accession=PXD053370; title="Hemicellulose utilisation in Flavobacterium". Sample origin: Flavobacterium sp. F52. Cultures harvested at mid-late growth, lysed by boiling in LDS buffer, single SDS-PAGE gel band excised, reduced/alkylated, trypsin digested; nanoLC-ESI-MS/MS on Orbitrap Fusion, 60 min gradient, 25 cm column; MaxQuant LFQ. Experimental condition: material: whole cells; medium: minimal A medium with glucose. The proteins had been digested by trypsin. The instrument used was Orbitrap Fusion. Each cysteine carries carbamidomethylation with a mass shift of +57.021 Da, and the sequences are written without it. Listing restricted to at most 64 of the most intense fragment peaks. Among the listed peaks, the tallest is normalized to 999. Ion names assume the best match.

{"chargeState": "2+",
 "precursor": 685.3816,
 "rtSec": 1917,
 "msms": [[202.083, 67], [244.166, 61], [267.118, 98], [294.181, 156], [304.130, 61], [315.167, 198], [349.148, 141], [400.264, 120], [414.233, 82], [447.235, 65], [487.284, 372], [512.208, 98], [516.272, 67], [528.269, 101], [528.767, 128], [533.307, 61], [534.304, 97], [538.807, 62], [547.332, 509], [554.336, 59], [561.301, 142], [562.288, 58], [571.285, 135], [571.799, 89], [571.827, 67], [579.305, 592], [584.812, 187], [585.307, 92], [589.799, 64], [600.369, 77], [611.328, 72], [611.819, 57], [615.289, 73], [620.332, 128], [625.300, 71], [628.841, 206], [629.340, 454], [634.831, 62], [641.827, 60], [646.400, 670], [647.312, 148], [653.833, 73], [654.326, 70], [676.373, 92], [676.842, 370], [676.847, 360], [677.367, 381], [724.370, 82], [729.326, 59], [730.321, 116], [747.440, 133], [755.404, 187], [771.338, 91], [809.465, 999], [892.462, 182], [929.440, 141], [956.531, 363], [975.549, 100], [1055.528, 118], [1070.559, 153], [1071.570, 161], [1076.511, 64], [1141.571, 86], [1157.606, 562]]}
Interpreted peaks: y2 (244.166), y3 (400.264), y4 (547.332), y5 (646.400), y6 (809.465), y7 (956.531), y9 (1157.606), y9(2+) (579.305), y10(2+) (628.841), b4 (414.233), b5 (561.301), b6 (724.370), y10-17(2+) (620.332), a5 (533.307), p-18(2+) (676.373), int SN (202.083), int SNF (349.148)
Best candidate: IVSNFYVFRPK (prob. 99%)
Mods: none
Elemental formula: C67H100N16O15
Theoretical neutral mass: 1368.7554 Da
Explained intensity: 44%
Backbone bonds with an ion: 8 of 10
Order taken from the database: S3-N4, P10-K11